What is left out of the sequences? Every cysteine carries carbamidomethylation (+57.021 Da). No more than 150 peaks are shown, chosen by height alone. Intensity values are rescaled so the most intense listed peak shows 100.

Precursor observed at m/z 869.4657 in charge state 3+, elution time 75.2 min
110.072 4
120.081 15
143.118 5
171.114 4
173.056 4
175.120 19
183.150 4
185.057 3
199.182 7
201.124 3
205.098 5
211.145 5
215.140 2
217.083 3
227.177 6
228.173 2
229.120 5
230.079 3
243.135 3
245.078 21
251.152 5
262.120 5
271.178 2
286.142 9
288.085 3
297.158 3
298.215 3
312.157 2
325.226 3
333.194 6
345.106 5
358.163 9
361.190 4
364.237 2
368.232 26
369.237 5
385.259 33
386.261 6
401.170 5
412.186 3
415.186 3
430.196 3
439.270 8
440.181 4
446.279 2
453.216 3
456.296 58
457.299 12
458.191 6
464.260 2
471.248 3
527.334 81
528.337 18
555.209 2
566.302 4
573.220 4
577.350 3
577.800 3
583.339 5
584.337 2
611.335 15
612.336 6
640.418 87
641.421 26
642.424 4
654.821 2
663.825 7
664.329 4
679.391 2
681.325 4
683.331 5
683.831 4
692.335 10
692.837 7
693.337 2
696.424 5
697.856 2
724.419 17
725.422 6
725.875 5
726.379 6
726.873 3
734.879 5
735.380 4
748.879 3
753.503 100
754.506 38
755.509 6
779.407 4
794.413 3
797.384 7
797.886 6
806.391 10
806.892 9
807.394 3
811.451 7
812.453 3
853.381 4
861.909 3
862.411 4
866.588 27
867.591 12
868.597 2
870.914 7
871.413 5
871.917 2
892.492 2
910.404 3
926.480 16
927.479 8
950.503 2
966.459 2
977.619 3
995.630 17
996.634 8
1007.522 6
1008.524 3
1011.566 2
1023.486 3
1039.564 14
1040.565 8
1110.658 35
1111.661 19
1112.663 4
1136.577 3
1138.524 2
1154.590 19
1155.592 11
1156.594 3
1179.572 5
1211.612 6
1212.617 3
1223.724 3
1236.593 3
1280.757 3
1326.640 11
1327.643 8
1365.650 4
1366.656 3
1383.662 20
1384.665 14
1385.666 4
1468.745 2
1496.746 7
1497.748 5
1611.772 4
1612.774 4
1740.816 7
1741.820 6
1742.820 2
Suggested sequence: FGGVLHLSDLDGDGLDEIILAAPLR, very high, 99%
Modifications: none; Theoretical neutral mass: 2605.3752 Da; Error: +0.0 ppm; Matched intensity: 90%; Cleavages seen: 21 of 24
Fragment ions: imm H (110.072) | imm F (120.081) | int(GL-CO) (143.118) | int(GL) (171.114) | int(DG) (173.056) | y1+ (175.120) | int(PL-CO) (183.150) | int(II-CO) (199.182) | int(LS) (201.124) | b2+ (205.098) | int(PL) (211.145) | int(EI-CO) (215.140) | int(DE-CO) (217.083) | int(II) (227.177) | int(DL) (229.120) | int(GDG) (230.079) | int(EI) (243.135) | int(DE) (245.078) | int(LH) (251.152) | b3+ (262.120) | y2-NH3+ (271.178) | int(LDG) (286.142) | int(DGD) (288.085) | int(ILA) (298.215) | a4+ (333.194) | int(DGDG) (345.106) | int(LDE) (358.163) | b4+ (361.190) | int(LHL) (364.237) | y3-NH3+ (368.232) | y3-NH3+ M+1 (369.237) | y3+ (385.259) | y3+ M+1 (386.261) | int(DLDG) (401.170) | int(GLDE) (415.186) | y4-NH3+ (439.270) | int(HLSD) (453.216) | y4+ (456.296) | y4+ M+1 (457.299) | int(LDEI) (471.248) | y5+ (527.334) | y5+ M+1 (528.337) | b11++ (577.800) | a6+ (583.339) | a6+ M+1 (584.337) | b6+ (611.335) | b6+ M+1 (612.336) | y6+ (640.418) | y6+ M+1 (641.421) | y6+ M+2 (642.424) | b13-H2O++ (654.821) | b13++ (663.825) | b13++ M+1 (664.329) | b14-H2O++ (683.331) | b14-H2O++ M+1 (683.831) | b14++ (692.335) | b14++ M+1 (692.837) | b14++ M+2 (693.337) | a7+ (696.424) | b7+ (724.419) | b7+ M+1 (725.422) | b15++ (748.879) | y7+ (753.503) | y7+ M+1 (754.506) | y7+ M+2 (755.509) | b16-H2O++ (797.384) | b16-H2O++ M+1 (797.886) | b16++ (806.391) | b16++ M+1 (806.892) | b16++ M+2 (807.394) | b8+ (811.451) | b8+ M+1 (812.453) | b17-H2O++ (861.909) | b17-H2O++ M+1 (862.411) | y8+ (866.588) | y8+ M+1 (867.591) | y8+ M+2 (868.597) | b9+ (926.480) | b9+ M+1 (927.479) | y9-H2O+ (977.619) | y9+ (995.630) | y9+ M+1 (996.634) | a10+ (1011.566) | b10+ (1039.564) | b10+ M+1 (1040.565) | y10+ (1110.658) | y10+ M+1 (1111.661) | y10+ M+2 (1112.663) | b11-H2O+ (1136.577) | b11+ (1154.590) | b11+ M+1 (1155.592) | b11+ M+2 (1156.594) | b12+ (1211.612) | b12+ M+1 (1212.617) | y12+ (1280.757) | b13+ (1326.640) | b13+ M+1 (1327.643) | b14-H2O+ (1365.650) | b14-H2O+ M+1 (1366.656) | b14+ (1383.662) | b14+ M+1 (1384.665) | b14+ M+2 (1385.666) | a15+ (1468.745) | b15+ (1496.746) | b15+ M+1 (1497.748) | b16+ (1611.772) | b16+ M+1 (1612.774) | b17+ (1740.816) | b17+ M+1 (1741.820) | b17+ M+2 (1742.820)

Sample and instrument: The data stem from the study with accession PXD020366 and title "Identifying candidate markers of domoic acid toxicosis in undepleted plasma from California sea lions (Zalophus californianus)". Source species: Zalophus californianus. Plasma diluted, reduced (DTT), alkylated (chloroacetamide), LysC/trypsin digested, C18 spin-column cleanup; nanoLC C18 65 min gradient on Orbitrap Fusion Lumos, positive mode, data-dependent HCD, high-resolution MS1 and MS2, label-free MS1 quantification. Conditions of this sample: material: plasma, undepleted. Proteolysis was carried out with trypsin. Acquired on Orbitrap Fusion Lumos.